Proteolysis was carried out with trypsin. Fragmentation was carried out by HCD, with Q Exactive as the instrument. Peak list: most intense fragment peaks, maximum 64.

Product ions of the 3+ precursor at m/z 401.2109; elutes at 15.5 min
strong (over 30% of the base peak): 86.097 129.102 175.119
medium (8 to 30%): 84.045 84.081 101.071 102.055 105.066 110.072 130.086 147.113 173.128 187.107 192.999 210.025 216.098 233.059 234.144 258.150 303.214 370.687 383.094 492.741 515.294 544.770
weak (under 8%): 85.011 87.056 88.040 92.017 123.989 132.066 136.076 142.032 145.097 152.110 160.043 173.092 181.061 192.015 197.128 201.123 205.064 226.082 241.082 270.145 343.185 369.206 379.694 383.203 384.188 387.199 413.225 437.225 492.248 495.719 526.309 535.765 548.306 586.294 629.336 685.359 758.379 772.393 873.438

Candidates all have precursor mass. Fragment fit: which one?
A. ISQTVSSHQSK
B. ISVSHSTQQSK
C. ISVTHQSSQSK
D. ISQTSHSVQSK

D = ISQTSHSVQSK. Compare the matched b and y ions: 8 for A, 4 for B, 4 for C and 10 for D.

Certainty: 99%
Peak labels:
  147.11 y1
  234.14 y2
  548.31 y5
  685.36 y6
  343.19 y6^2
  772.39 y7
  873.44 y8
  437.23 y8^2
  544.77 y10^2
  201.12 b2
  129.10 y1-H2O
  130.09 y1-NH3
  173.09 y3-NH3^2
  492.25 y9-H2O^2
  492.74 y9-NH3^2
  535.77 y10-H2O^2
  173.13 a2
  84.05 immonium Q-NH3
  84.08 immonium K-NH3
  86.10 immonium L/I
  101.07 immonium Q
  110.07 immonium H